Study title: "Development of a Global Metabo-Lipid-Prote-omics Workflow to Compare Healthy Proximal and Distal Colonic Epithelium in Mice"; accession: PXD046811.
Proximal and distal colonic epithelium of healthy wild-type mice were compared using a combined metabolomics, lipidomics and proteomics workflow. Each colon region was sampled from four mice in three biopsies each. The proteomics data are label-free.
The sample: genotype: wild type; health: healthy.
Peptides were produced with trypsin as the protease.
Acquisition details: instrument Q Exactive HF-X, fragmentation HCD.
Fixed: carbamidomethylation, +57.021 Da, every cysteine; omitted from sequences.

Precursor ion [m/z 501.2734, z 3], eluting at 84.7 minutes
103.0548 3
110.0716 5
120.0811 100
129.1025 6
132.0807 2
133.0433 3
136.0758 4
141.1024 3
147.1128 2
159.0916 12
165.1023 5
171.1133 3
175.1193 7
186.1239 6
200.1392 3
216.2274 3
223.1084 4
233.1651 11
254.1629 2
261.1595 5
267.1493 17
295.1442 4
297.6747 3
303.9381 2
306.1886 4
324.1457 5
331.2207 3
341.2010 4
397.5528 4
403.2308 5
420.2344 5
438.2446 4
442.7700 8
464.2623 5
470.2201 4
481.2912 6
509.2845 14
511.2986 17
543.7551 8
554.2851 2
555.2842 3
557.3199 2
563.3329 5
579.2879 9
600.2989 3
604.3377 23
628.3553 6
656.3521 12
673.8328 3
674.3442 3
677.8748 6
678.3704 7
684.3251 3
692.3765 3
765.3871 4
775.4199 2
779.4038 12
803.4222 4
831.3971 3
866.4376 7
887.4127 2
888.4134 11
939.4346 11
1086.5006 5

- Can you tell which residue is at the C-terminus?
  R = arginine.

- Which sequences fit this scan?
  FFWHLTLPERR
Chance of being right: 99%
Competing matches: n/a

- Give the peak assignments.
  {"110.0716": "immonium H", "120.0811": "immonium F", "159.0916": "immonium W", "175.1193": "y1", "267.1493": "a2", "295.1442": "b2", "324.1457": "WH internal", "331.2207": "y2", "341.2010": "y8^3", "403.2308": "y9^3", "442.7700": "y7^2", "511.2986": "y8^2", "557.3199": "y4", "604.3377": "y9^2", "677.8748": "y10^2", "678.3704": "y10^2 13C"}
Probably mixed in: RPPSAFFLFCSEYRPK (4+), giving y1 147.1128, b2 254.1629, b4 438.2446, b5 509.2845, y4 563.3329, b6 656.3521, y5 692.3765, y6 779.4038, b7 803.4222, y7 939.4346, y8 1086.5006